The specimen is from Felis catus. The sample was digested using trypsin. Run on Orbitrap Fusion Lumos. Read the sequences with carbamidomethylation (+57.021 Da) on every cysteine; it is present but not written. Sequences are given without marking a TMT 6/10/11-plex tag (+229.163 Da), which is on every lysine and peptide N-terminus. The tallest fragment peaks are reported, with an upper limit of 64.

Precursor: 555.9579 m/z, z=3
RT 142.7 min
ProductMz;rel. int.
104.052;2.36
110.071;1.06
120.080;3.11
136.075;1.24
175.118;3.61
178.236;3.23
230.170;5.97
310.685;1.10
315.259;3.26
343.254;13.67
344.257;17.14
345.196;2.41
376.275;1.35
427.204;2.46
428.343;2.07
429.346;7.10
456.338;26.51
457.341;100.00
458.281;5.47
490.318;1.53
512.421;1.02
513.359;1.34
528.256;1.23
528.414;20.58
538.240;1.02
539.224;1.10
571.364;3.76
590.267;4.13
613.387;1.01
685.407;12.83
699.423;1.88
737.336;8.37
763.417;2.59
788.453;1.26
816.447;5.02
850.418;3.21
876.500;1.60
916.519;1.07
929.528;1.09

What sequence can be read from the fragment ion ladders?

The precursor ion at m/z 555.9579 carries charge 3+, so its neutral mass is 1664.852 Da.

For the y series, read from the C-terminus and start from water plus a proton (19.018):
y1 175.118: +156.100 = R
y3 427.204: +252.086 = a gap, perhaps D + H
y4 590.267: +163.063 = Y
y5 737.336: +147.069 = F
y6 850.418: +113.082 = L/I
Step from the last y ion to MH+: 815.44 = a gap that this step does not resolve

Starting from a proton (1.007), the b series reads from the N-terminus:
b1 345.196: +344.189 = D with the terminal +229.16
b2 458.281: +113.085 = L/I
b3 571.364: +113.083 = L/I
b4 685.407: +114.043 = N
b5 816.447: +131.040 = M
b6 929.528: +113.081 = L/I

The steps fix DLLNMLFY<252.086>R, where a mass stands for residues that they leave open. Leu and Ile weigh the same, so both are written L.

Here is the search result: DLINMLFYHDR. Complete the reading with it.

- HD: calculated 252.086, observed 252.086
Peptide mass: 1664.855 Da (calculated).

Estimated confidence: confident
Identified fragments:
| m/z | ion |
|---|---|
| 685.407 | b4 |
| 737.336 | y5 |
| 230.170 | intact tag |
| 458.281 | b2 |
| 816.447 | b5 |
| 590.267 | y4 |
| 571.364 | b3 |
| 175.118 | y1 |
| 850.418 | y6 |
| 120.080 | immonium F |
| 427.204 | y3 |
| 345.196 | b1 |
| 104.052 | immonium M |
| 788.453 | a5 |
| 136.075 | immonium Y |
| 929.528 | b6 |
| 110.071 | immonium H |